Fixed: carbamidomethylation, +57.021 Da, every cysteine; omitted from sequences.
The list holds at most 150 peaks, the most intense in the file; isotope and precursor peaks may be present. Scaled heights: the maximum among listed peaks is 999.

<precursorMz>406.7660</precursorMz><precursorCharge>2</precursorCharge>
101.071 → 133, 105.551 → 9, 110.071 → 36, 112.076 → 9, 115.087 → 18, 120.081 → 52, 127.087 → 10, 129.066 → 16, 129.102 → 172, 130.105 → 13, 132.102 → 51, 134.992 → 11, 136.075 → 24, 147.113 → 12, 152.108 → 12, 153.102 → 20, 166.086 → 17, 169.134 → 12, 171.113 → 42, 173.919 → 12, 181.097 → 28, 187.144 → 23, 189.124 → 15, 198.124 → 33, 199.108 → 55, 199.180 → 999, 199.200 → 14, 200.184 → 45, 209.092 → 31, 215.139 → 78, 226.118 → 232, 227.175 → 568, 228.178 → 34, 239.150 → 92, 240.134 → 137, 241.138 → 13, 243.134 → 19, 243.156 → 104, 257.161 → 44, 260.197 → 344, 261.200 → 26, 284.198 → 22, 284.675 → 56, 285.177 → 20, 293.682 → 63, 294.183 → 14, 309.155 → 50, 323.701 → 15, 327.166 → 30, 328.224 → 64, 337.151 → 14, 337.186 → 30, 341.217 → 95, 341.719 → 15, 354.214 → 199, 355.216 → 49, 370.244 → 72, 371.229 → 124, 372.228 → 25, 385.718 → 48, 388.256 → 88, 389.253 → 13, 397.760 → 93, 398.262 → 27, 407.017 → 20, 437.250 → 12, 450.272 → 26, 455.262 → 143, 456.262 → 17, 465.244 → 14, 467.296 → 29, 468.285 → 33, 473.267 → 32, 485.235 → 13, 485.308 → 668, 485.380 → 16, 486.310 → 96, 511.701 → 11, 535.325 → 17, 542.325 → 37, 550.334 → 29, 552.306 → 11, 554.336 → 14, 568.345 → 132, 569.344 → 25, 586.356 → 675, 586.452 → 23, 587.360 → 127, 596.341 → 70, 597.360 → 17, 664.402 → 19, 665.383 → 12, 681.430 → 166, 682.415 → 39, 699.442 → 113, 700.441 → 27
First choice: ILTPQKL
Match probability: 0.99
Mods: none; Bonds covered: 6 of 6; Specificity: one end was not made by the enzyme; Order not shown by the fragments: none
What each peak is: 132.102 is y1, 260.197 is y2, 388.256 is y3, 485.308 is y4, 243.156 is y4^2, 586.356 is y5, 293.682 is y5^2, 699.442 is y6, 227.175 is b2, 328.224 is b3, 681.430 is b6, 341.217 is b6^2, 370.244 is y3-H2O, 371.229 is y3-NH3, 467.296 is y4-H2O, 468.285 is y4-NH3, 568.345 is y5-H2O, 284.675 is y5-H2O^2, 682.415 is y6-NH3, 535.325 is b5-H2O, 664.402 is b6-NH3, 199.180 is a2, 397.760 is precursor-H2O^2, 171.113 is int(TP-CO), 181.097 is int(TP-H2O), 187.144 is int(LT-CO), 198.124 is int(PQ-CO), 199.108 is int(TP), 215.139 is int(LT), 226.118 is int(PQ), 257.161 is int(QK), 309.155 is int(TPQ-H2O), 327.166 is int(TPQ), 354.214 is int(PQK), 455.262 is int(TPQK), 101.071 is imm. Q, 200.184 is a2+i, 228.178 is b2+i, 261.200 is y2+i, 285.177 is y5-H2O^2+i, 294.183 is y5^2+i, 341.719 is b6^2+i, 355.216 is int(PQK)+i, 398.262 is precursor-H2O^2+i, 456.262 is int(TPQK)+i, 486.310 is y4+i, 569.344 is y5-H2O+i, 587.360 is y5+i, 700.441 is y6+i

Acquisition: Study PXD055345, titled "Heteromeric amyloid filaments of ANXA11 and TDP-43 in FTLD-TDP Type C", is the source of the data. The analysed material came from Homo sapiens. Protein cleavage by chymotrypsin. Instrument: Q Exactive Plus, HCD.